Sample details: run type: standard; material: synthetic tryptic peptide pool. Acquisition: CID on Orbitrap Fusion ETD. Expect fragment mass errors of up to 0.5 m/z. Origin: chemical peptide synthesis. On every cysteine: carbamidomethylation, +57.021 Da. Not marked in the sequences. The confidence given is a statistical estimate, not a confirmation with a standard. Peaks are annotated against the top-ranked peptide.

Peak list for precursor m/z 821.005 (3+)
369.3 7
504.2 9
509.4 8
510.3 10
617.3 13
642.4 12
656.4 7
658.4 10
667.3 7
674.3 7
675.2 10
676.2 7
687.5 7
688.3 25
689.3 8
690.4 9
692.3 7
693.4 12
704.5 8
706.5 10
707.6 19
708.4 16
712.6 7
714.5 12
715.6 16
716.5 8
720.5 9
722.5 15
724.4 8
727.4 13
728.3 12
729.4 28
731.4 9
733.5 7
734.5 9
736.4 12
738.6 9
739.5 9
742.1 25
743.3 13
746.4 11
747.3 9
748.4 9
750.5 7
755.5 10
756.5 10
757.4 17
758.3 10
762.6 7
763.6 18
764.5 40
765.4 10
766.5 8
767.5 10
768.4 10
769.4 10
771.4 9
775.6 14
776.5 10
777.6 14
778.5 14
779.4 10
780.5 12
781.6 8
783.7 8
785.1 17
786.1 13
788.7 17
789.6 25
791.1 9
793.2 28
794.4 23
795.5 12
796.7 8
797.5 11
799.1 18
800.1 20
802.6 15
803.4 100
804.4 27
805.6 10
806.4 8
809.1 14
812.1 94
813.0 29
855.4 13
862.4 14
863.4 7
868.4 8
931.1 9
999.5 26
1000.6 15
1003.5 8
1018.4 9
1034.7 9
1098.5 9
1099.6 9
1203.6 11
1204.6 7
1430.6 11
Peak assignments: y6 727.4, y7 855.4, y10 1203.6, b6 769.4, b11^2 658.4, b12^2 722.5, b13^2 803.4, y8 or y17^2 1018.4, y10 isotope 1204.6
Proposed peptide: QCHDIDECSLGQYQCSSFAR - 85% or something else - 15%
Mods: only the fixed ones